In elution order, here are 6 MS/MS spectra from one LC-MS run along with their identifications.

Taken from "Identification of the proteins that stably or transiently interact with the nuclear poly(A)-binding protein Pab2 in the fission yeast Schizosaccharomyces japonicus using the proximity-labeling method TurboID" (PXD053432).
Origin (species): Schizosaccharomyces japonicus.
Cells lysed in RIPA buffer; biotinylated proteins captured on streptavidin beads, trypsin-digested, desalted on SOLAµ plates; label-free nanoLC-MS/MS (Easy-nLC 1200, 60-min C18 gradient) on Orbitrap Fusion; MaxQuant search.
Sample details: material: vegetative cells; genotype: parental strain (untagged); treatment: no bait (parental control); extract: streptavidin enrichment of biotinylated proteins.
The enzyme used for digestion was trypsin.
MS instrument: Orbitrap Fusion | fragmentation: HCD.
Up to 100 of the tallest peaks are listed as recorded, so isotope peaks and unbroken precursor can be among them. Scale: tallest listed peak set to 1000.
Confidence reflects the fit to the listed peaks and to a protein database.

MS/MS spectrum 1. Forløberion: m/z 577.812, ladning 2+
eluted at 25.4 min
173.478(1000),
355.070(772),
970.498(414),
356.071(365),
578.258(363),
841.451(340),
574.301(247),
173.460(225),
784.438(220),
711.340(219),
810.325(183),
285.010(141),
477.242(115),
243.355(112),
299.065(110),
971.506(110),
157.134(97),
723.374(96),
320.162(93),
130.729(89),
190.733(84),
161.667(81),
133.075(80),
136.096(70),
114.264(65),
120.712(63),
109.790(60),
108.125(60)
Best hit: AIEGPIAEQAR
Chance of being right: 90%
Peak labels: 970.498 is y9, 841.451 is y8, 574.301 is y5, 784.438 is y7, 477.242 is y9-17^2, 971.506 is y9 M+1, 157.134 is a2

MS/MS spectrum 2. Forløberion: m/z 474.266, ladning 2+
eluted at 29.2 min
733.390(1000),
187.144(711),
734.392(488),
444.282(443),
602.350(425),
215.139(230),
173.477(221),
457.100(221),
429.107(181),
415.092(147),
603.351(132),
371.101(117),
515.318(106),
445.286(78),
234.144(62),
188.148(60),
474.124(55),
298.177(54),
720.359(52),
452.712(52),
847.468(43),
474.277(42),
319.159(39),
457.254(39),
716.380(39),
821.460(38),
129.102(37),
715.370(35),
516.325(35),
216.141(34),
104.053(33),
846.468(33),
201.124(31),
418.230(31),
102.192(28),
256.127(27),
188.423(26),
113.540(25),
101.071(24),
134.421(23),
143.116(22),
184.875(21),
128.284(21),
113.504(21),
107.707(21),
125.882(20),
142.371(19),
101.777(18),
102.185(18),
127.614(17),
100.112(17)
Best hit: TLMSAPLSK
Chance of being right: 99%
Peak labels: 733.390 is y7, 187.144 is a2, 734.392 is y7 M+1, 444.282 is y4, 602.350 is y6, 215.139 is b2, 603.351 is y6 M+1, 515.318 is y5, 445.286 is y4 M+1, 234.144 is y2, 188.148 is a2 M+1, 298.177 is int(PLS), 129.102 is y1-18, 516.325 is y5 M+1, 216.141 is b2 M+1, 104.053 is imm(M), 846.468 is y8, 201.124 is int(LS), 256.127 is int(SAP)

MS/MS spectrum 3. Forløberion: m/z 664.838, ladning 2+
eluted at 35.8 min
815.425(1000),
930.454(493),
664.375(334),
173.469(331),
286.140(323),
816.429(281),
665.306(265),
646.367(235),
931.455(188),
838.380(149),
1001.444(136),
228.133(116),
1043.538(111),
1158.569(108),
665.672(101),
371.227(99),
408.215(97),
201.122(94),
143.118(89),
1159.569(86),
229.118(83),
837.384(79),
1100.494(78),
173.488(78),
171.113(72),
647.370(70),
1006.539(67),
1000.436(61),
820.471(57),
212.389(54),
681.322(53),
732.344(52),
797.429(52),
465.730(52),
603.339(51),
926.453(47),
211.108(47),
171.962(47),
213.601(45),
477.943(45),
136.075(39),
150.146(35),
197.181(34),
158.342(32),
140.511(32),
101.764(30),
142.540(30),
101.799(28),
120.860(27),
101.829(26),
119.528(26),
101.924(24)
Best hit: GLDIDPDNTQLK
Chance of being right: 90%
Peak labels: 815.425 is y7, 930.454 is y8, 286.140 is b3, 816.429 is y7 M+1, 931.455 is y8 M+1, 1043.538 is y9, 1158.569 is y10, 371.227 is y3-17, 408.215 is y7^2, 201.122 is int(LD-28), 143.118 is a2, 1159.569 is y10 M+1, 229.118 is int(LD), 171.113 is b2, 465.730 is y8^2

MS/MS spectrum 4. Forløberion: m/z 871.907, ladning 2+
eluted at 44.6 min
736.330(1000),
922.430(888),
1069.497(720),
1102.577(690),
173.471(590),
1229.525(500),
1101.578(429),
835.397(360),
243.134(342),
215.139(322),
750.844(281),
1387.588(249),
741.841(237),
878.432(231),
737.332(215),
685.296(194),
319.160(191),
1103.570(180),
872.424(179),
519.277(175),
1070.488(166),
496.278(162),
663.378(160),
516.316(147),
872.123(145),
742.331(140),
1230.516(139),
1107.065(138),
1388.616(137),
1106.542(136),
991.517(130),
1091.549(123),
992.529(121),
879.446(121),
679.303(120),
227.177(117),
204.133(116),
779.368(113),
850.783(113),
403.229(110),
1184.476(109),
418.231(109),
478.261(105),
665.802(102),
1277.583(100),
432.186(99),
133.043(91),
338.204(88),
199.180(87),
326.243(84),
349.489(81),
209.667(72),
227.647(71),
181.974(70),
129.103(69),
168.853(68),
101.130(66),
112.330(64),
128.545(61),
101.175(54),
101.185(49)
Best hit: EILGTC(cam)FSVGC(cam)TVDGK
Chance of being right: 99%
Peak labels: 736.330 is y7, 922.430 is y9, 1069.497 is y10, 1229.525 is y11, 835.397 is y8, 243.134 is b2, 215.139 is a2, 750.844 is y14^2, 1387.588 is y13, 741.841 is y14-18^2, 737.332 is y7 M+1, 685.296 is y13-18^2, 319.160 is y3, 519.277 is y5, 496.278 is b5-18, 742.331 is y14-17^2, 679.303 is y6, 227.177 is int(IL), 204.133 is y2, 418.231 is y4, 665.802 is y12^2, 133.043 is imm(C(cam)), 338.204 is b3-18, 199.180 is int(IL-28), 129.103 is y1-18

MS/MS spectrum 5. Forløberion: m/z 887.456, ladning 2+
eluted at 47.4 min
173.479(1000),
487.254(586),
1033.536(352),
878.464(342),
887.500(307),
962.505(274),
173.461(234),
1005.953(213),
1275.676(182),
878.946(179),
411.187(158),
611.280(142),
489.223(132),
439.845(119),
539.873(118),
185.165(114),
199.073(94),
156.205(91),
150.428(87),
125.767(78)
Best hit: QLDAAEIAYQALPNEK
Chance of being right: 90%
Peak labels: 487.254 is y4, 1033.536 is y9, 878.464 is parent-18^2, 962.505 is y8, 1275.676 is y11, 878.946 is parent-17^2, 411.187 is b4-17

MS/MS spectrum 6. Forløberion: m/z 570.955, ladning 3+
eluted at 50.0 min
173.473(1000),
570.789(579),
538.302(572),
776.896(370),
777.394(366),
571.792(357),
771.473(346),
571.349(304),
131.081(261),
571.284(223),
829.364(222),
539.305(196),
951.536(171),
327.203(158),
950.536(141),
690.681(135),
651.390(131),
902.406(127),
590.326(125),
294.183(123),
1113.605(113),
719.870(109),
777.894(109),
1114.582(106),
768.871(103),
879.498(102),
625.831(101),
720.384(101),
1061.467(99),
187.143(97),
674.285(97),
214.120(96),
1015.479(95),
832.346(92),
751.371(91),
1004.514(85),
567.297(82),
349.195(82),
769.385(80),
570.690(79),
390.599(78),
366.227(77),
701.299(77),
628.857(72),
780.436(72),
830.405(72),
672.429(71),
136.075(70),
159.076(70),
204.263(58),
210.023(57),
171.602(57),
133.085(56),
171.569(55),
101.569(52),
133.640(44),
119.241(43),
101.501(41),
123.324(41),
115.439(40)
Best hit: SANSTHYAVEIPFFK
Chance of being right: 99%
Peak labels: 538.302 is y4, 776.896 is y13^2, 777.394 is y13^2 M+1, 131.081 is a2, 539.305 is y4 M+1, 950.536 is y8, 651.390 is y5, 294.183 is y2, 1113.605 is y9, 719.870 is y12^2, 777.894 is y13^2 M+2, 879.498 is y7, 625.831 is y10^2, 832.346 is b8, 780.436 is y6, 136.075 is imm(Y), 159.076 is b2